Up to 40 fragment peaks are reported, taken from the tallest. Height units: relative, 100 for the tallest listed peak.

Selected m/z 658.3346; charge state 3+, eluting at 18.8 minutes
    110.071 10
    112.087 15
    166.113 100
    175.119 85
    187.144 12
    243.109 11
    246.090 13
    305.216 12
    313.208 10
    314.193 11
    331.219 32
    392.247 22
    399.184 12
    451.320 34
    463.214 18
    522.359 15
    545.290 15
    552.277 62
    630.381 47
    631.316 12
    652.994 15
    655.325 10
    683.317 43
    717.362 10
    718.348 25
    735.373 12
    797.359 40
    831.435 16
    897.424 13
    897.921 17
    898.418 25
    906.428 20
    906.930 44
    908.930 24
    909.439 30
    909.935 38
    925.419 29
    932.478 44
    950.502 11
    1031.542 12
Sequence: (+304.21)-SC(+57.02)MNQVTISTTDRR (99%)
Mods: a TMTpro tag on the N-terminus and carbamidomethylation on C2
Calculated mass: 1971.9791 Da
Matched intensity: 62%
Bond coverage: 8 of 13
Species: Homo sapiens
Assignments:
- 112.087: imm(R-NH3)
- 166.113: y2 2+
- 175.119: y1
- 243.109: internal-NQ
- 246.090: internal-MN
- 305.216: tag ion
- 313.208: y2-H2O
- 314.193: y2-NH3
- 331.219: y2
- 392.247: b1
- 552.277: b2
- 631.316: y5-NH3
- 655.325: a3
- 683.317: b3
- 717.362: y6-H2O
- 718.348: y6-NH3
- 735.373: y6
- 797.359: b4
- 831.435: y7-NH3
- 897.424: a5
- 925.419: b5
- 932.478: y8-NH3
- 1031.542: y9-NH3

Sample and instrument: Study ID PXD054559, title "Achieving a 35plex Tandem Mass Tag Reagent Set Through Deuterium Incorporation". Material from Homo sapiens was analysed. Sample details: material: cells. Protease used: trypsin. The technique used to fragment the peptides was HCD.